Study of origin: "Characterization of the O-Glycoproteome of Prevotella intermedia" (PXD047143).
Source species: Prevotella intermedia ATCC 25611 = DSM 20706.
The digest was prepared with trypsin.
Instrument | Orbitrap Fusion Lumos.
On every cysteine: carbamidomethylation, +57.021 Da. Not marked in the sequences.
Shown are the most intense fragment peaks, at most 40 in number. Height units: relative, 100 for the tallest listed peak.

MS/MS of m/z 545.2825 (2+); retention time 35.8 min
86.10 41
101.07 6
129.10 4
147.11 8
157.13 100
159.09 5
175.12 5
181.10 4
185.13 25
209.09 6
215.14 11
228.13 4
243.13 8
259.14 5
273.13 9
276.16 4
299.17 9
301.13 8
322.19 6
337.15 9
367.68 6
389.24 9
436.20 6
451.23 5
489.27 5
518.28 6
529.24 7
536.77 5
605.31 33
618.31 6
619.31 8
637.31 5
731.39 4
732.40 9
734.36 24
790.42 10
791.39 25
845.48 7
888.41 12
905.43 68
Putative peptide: AINWSELEK
Est. probability: 0.99
Could also be: nothing close
Precursor mass error: +0.2 ppm
Intensity explained: 73%
Stretches of unproven order: A1-I2
Fragment ions: imm(L/I) 86.10, y1-H2O 129.10, y1 147.11, a2 157.13, imm(W) 159.09, b2 185.13, EL-CO internal 215.14, IN internal 228.13, EL internal 243.13, NW-CO internal 273.13, y2 276.16, b3 299.17, NW internal 301.13, y3 389.24, y4 518.28, precursor-NH3++ 536.77, y5 605.31, y6 791.39, y7-NH3 888.41, y7 905.43